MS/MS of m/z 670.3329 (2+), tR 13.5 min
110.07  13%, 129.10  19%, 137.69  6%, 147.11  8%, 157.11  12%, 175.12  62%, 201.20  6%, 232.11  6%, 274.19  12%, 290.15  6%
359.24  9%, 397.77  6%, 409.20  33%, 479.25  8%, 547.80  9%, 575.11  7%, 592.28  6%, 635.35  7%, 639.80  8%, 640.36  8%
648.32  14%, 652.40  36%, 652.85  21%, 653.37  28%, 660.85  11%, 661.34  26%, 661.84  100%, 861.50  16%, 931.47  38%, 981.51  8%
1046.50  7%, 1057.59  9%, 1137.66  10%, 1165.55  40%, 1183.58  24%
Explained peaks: 175.12 [y1 +R]; 290.15 [y2 +D]; 931.47 [y8]; 1046.50 [y9 +D]; 592.28 [y10^2 +H]; 409.20 [b3 +RHD]; 1165.55 [b10]; 157.11 [y1-18]; 110.07 [immonium H]
Possible identities: {"RHDGWTPSIDR": "99%"}
Mass error: +6.2 ppm | Explained intensity: 34% | Order taken from the database: G4-I9

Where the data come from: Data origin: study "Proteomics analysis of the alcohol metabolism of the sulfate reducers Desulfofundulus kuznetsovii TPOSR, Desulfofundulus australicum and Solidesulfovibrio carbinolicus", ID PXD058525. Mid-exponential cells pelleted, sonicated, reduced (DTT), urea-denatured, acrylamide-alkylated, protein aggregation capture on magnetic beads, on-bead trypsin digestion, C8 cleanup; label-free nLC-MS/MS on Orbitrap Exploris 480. Sample conditions: material: cells; genotype: wild type; treatment: electron donor: ethanol; dose: 20 mM; medium: sulfate basal medium with cobalt and vitamin B12; time: mid-exponential phase. The sample was digested using trypsin. Tandem mass spectra were obtained on Orbitrap Exploris 480 by means of HCD fragmentation.